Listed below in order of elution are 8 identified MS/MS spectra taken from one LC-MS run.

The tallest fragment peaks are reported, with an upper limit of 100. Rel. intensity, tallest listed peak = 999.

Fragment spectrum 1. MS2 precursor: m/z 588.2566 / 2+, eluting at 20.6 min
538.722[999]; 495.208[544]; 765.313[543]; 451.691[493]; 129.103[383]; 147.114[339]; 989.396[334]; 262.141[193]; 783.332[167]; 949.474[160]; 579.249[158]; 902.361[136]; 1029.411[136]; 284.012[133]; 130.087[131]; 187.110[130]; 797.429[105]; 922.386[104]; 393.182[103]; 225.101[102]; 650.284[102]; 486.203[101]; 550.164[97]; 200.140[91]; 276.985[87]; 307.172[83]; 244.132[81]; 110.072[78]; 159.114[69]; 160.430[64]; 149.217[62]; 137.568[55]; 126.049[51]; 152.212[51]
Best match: VSSHDQEMDK
ID confidence: almost certain
Modifications: none
Matched intensity: 78%
From protein: Cingulin-like protein 1 (CGNL1, Q0VF96)
Residues the ladder does not order: Q6-E7
Ions assigned: 538.722 = y9^2+, 495.208 = y8^2+, 765.313 = y6, 451.691 = y7^2+, 129.103 = y1-H2O, 147.114 = y1, 989.396 = y8, 262.141 = y2, 783.332 = b7, 579.249 = p-H2O^2+, 130.087 = y1-NH3, 187.110 = b2, 393.182 = y3, 225.101 = internal SH, 650.284 = y5, 486.203 = y8-H2O^2+, 244.132 = y2-H2O, 110.072 = immonium H, 159.114 = a2

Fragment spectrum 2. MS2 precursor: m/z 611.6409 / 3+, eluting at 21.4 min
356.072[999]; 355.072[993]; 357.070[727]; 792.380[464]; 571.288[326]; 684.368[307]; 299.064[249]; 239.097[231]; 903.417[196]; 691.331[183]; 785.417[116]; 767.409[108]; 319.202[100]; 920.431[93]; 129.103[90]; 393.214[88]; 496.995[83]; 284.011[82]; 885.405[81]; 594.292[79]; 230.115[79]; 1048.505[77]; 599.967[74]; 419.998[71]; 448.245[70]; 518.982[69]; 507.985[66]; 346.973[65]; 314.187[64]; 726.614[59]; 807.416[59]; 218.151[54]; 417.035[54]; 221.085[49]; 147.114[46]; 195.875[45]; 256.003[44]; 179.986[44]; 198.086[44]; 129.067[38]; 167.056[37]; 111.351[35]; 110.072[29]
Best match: KGQQELTQQTNEETAK
ID confidence: almost certain
Modifications: none
Matched intensity: 35%
From protein: Cingulin-like protein 1 (CGNL1, Q0VF96)
Residues the ladder does not order: K1-Q3, Q4-E5, N11-E12
Ions assigned: 792.380 = y7, 571.288 = b5, 684.368 = b6, 903.417 = y8-NH3, 691.331 = y6, 785.417 = b7, 767.409 = b7-H2O, 319.202 = y3, 920.431 = y8, 129.103 = y1-H2O, 393.214 = b7^2+, 1048.505 = y9, 448.245 = y4, 314.187 = b3, 218.151 = y2, 147.114 = y1

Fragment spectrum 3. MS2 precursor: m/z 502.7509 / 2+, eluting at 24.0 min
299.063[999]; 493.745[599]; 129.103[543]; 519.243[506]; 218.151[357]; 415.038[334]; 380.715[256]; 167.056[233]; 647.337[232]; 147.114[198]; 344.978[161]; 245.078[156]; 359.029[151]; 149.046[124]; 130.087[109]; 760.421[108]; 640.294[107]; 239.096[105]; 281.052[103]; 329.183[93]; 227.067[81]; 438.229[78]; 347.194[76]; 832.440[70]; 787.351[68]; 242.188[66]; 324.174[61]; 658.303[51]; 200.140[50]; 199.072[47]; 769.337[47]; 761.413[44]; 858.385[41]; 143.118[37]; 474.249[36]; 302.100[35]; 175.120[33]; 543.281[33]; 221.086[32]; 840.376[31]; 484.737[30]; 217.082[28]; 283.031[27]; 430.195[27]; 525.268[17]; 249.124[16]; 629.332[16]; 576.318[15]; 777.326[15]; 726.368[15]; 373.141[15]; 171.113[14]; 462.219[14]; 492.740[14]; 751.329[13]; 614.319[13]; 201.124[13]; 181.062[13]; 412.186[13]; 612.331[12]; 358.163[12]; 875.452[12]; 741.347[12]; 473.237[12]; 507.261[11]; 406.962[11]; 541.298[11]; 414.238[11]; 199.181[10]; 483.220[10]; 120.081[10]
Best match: EDLKGDEAK
ID confidence: almost certain
Modifications: none
Matched intensity: 59%
From protein: Cingulin-like protein 1 (CGNL1, Q0VF96)
Residues the ladder does not order: none
Ions assigned: 493.745 = p-H2O^2+, 129.103 = y1-H2O, 519.243 = y5, 218.151 = y2, 380.715 = y7^2+, 647.337 = y6, 147.114 = y1, 245.078 = b2, 130.087 = y1-NH3, 760.421 = y7, 640.294 = b6-H2O, 329.183 = y3-H2O, 227.067 = b2-H2O, 438.229 = y8^2+, 347.194 = y3, 787.351 = b7, 242.188 = internal LK, 324.174 = y6^2+, 658.303 = b6, 200.140 = y2-H2O, 769.337 = b7-H2O, 858.385 = b8, 302.100 = internal GDE, 543.281 = b5, 840.376 = b8-H2O, 217.082 = a2, 430.195 = internal KGDE, 525.268 = b5-H2O, 629.332 = y6-H2O, 462.219 = y4, 201.124 = y2-NH3, 358.163 = b3, 875.452 = y8, 414.238 = internal DLKG

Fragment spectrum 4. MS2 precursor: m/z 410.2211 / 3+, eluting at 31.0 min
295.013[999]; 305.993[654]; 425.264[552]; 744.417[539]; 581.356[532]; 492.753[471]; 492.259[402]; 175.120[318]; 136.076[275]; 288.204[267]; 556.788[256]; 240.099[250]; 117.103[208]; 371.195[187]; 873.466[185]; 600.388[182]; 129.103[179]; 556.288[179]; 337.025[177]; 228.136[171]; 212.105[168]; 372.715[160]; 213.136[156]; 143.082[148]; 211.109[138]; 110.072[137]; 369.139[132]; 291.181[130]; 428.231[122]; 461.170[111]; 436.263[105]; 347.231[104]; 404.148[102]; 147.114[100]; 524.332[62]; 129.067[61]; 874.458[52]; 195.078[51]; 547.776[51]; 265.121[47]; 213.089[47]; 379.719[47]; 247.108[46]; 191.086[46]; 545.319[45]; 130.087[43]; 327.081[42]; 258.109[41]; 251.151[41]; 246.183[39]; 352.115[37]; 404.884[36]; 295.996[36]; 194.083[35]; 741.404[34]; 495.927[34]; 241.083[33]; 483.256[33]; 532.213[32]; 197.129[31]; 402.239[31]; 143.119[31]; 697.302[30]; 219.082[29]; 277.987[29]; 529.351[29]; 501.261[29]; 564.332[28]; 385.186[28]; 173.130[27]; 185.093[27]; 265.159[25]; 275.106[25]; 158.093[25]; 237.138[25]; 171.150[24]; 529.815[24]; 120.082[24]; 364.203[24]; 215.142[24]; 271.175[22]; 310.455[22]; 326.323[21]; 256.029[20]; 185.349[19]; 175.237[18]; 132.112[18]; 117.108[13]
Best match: VQQEYGVHLR
ID confidence: almost certain
Modifications: none
Matched intensity: 52%
From protein: Cingulin-like protein 1 (CGNL1, Q0VF96)
Residues the ladder does not order: V1-Q2
Ions assigned: 425.264 = y3, 744.417 = y6, 581.356 = y5, 492.753 = y8-NH3^2+, 492.259 = y8-H2O^2+, 175.120 = y1, 136.076 = immonium Y, 288.204 = y2, 556.788 = y9-NH3^2+, 240.099 = internal QE-H2O, 873.466 = y7, 556.288 = y9-H2O^2+, 228.136 = b2, 372.715 = y6^2+, 213.136 = y3^2+, 211.109 = b2-NH3, 110.072 = immonium H, 291.181 = y5^2+, 428.231 = y7-H2O^2+, 524.332 = y4, 258.109 = internal QE, 251.151 = internal HL, 501.261 = y8^2+, 564.332 = y5-NH3, 158.093 = y1-NH3, 237.138 = internal VH, 364.203 = y6-NH3^2+, 271.175 = y2-NH3

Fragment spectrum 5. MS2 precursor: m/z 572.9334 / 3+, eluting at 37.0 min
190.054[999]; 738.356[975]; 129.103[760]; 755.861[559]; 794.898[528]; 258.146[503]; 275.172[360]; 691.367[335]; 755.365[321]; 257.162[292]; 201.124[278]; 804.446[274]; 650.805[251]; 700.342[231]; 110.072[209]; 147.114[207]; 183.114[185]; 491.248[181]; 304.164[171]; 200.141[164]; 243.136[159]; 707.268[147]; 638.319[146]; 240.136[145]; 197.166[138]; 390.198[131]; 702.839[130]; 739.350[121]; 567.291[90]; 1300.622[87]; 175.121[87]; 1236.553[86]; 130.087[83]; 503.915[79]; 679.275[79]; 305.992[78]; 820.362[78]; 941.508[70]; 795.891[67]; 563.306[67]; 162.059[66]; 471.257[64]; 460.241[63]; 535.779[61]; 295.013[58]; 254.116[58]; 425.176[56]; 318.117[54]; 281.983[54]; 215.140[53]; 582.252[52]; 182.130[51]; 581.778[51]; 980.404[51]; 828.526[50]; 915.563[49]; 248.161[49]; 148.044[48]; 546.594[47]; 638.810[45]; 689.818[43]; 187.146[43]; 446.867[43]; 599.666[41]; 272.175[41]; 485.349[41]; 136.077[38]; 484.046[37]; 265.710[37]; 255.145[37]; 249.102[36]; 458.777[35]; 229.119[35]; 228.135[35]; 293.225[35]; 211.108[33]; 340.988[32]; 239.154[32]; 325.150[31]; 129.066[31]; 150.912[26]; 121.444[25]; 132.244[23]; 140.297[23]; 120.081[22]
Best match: (+42.01)-M(+15.99)QVDDEHLSLTDQK
ID confidence: almost certain
Modifications: acetylation on the N-terminus and oxidation on M1
Matched intensity: 59%
From protein: Cingulin-like protein 1 (CGNL1, Q0VF96)
Residues the ladder does not order: S9-L10
Ions assigned: 190.054 = b1, 129.103 = y1-H2O, 755.861 = y13-NH3^2+, 258.146 = y2-NH3, 275.172 = y2, 691.367 = y6, 755.365 = y13-H2O^2+, 257.162 = y2-H2O, 201.124 = internal LS, 804.446 = y7, 650.805 = y11^2+, 700.342 = y12^2+, 110.072 = immonium H, 147.114 = y1, 183.114 = internal LS-H2O, 491.248 = y4, 200.141 = internal QV-CO, 390.198 = y3, 1300.622 = y11, 130.087 = y1-NH3, 941.508 = y8, 162.059 = a1, 471.257 = y8^2+, 535.779 = y9^2+, 254.116 = b2-CH4SO, 318.117 = b2, 215.140 = internal LT, 187.146 = internal LT-CO, 228.135 = internal QV

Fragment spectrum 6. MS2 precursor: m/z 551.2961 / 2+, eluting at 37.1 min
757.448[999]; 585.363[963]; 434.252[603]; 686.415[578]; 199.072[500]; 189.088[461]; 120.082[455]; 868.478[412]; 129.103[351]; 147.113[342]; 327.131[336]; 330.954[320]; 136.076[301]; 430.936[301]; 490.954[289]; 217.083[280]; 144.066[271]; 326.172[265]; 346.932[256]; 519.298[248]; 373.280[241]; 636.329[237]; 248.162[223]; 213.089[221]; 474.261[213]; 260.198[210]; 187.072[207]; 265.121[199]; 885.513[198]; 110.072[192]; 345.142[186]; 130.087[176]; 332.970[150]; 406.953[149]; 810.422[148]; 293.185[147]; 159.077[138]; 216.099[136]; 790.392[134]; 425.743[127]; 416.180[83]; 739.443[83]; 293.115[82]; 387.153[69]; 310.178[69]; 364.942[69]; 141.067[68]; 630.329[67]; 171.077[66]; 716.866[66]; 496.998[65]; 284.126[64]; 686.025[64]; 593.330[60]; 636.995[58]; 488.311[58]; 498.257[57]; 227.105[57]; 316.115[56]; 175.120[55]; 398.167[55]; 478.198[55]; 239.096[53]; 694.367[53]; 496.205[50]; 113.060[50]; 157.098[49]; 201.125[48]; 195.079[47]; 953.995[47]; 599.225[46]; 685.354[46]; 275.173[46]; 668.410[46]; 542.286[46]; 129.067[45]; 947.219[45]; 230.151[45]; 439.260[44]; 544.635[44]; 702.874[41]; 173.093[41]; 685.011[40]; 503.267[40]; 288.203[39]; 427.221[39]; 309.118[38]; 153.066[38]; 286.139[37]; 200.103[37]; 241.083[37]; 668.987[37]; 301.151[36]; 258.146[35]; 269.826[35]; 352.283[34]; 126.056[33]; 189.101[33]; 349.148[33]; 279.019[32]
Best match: N(+0.98)TQATPDLLK
ID confidence: almost certain
Modifications: deamidation on N1
Matched intensity: 53%
From protein: Cingulin-like protein 1 (CGNL1, Q0VF96)
Residues the ladder does not order: N1-T2
Ions assigned: 757.448 = y7, 585.363 = y5, 434.252 = y8-H2O^2+, 686.415 = y6, 199.072 = b2-H2O, 189.088 = a2, 868.478 = y8-NH3, 129.103 = y1-H2O, 147.113 = y1, 327.131 = b3-H2O, 217.083 = b2, 326.172 = internal PDL, 373.280 = y3, 213.089 = internal PD, 260.198 = y2, 885.513 = y8, 345.142 = b3, 130.087 = y1-NH3, 293.185 = y5^2+, 416.180 = b4, 739.443 = y7-H2O, 488.311 = y4, 398.167 = b4-H2O, 542.286 = p-H2O^2+, 439.260 = internal PDLL, 173.093 = internal AT, 427.221 = internal TPDL, 200.103 = internal QA, 301.151 = internal TQA

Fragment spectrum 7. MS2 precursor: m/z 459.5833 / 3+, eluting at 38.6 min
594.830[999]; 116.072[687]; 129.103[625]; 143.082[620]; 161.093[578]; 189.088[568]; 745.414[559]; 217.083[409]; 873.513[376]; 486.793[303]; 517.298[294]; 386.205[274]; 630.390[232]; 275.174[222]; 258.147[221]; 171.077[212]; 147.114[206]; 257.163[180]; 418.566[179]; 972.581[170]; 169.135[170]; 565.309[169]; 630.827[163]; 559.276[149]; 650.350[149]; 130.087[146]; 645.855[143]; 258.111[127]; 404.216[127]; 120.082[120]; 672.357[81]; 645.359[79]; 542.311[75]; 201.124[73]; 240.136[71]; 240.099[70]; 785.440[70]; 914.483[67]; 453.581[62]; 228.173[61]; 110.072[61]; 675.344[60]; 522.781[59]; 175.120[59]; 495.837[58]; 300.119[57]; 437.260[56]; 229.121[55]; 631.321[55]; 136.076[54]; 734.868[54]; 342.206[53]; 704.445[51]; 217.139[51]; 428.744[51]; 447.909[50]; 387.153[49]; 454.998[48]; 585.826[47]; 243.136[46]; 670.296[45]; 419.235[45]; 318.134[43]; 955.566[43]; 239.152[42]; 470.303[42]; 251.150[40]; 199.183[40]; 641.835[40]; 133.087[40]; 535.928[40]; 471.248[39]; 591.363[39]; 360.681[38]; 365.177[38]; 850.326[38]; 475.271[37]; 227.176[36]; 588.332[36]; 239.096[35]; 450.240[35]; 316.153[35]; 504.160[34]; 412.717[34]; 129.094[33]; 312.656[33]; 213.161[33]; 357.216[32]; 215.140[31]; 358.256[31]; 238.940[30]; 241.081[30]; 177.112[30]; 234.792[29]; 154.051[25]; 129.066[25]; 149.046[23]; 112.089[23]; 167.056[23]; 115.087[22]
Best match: STSEVKDLLEQK
ID confidence: almost certain
Modifications: none
Matched intensity: 63%
From protein: Cingulin-like protein 1 (CGNL1, Q0VF96)
Residues the ladder does not order: S3-E4
Ions assigned: 594.830 = y10^2+, 129.103 = y1-H2O, 161.093 = a2, 189.088 = b2, 745.414 = y6, 217.083 = internal SE, 873.513 = y7, 486.793 = y8^2+, 517.298 = y4, 386.205 = y3-H2O, 630.390 = y5, 275.174 = y2, 258.147 = y2-NH3, 171.077 = b2-H2O, 147.114 = y1, 257.163 = y2-H2O, 972.581 = y8, 130.087 = y1-NH3, 258.111 = b3-H2O, 404.216 = y3, 645.359 = y11^2+, 542.311 = y9-H2O^2+, 201.124 = internal EV-CO, 453.581 = p-H2O^3+, 228.173 = internal VK, 300.119 = internal TSE-H2O, 437.260 = y7^2+, 229.121 = internal EV, 342.206 = internal DLL, 428.744 = y7-NH3^2+, 387.153 = b4-H2O, 585.826 = y10-H2O^2+, 243.136 = internal LE, 318.134 = internal TSE, 470.303 = internal KDLL, 199.183 = internal LL-CO, 471.248 = internal DLLE, 365.177 = b7-H2O^2+, 227.176 = internal LL, 316.153 = internal SEV, 357.216 = internal EVK, 215.140 = internal LE-CO

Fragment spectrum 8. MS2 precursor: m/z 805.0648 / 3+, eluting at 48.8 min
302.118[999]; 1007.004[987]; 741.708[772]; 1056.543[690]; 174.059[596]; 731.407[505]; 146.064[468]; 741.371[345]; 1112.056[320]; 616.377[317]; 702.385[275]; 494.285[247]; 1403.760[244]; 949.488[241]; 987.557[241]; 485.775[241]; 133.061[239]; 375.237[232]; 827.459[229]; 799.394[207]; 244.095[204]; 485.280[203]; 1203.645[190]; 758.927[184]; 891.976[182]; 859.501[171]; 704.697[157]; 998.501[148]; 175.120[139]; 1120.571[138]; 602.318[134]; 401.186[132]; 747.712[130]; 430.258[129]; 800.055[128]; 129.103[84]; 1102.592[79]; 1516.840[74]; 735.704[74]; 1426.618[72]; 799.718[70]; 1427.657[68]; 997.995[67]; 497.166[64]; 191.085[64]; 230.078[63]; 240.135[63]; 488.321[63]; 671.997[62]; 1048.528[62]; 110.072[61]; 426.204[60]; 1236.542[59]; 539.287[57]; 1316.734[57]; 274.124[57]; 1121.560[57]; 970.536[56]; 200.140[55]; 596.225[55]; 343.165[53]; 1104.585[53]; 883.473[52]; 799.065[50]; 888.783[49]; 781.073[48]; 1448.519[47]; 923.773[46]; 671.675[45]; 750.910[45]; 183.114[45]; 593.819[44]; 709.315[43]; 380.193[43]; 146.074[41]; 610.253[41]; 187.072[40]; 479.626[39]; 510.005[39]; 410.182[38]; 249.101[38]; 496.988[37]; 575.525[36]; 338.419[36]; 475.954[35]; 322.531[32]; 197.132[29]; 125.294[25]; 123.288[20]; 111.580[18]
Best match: (+42.01)-MQVDDEHLSLTDQKDQLSLR
ID confidence: almost certain
Modifications: acetylation on the N-terminus
Matched intensity: 74%
From protein: Cingulin-like protein 1 (CGNL1, Q0VF96)
Residues the ladder does not order: S18-L19
Ions assigned: 302.118 = b2, 1007.004 = y17^2+, 1056.543 = y18^2+, 174.059 = b1, 731.407 = y6, 146.064 = a1, 1112.056 = y19-NH3^2+, 616.377 = y5, 702.385 = y12^2+, 494.285 = y8^2+, 1403.760 = y12, 949.488 = y16^2+, 987.557 = y8, 485.775 = y8-NH3^2+, 375.237 = y3, 827.459 = y14^2+, 799.394 = p-NH3^3+, 244.095 = internal DQ, 485.280 = y8-H2O^2+, 1203.645 = y10, 758.927 = y13^2+, 891.976 = y15^2+, 859.501 = y7, 704.697 = y18^3+, 998.501 = y17-NH3^2+, 175.120 = y1, 1120.571 = y19^2+, 602.318 = y10^2+, 401.186 = b3, 430.258 = y7^2+, 1102.592 = y9, 1516.840 = y13, 1426.618 = b12, 997.995 = y17-H2O^2+, 497.166 = internal DDEH, 488.321 = y4, 110.072 = immonium H, 1316.734 = y11, 274.124 = a2, 970.536 = y8-NH3, 343.165 = internal QVD, 883.473 = y15-NH3^2+, 799.065 = p-H2O^3+, 671.675 = y17^3+, 380.193 = internal EHL

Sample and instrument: Species sampled: Homo sapiens. For these spectra the fragmentation method was HCD.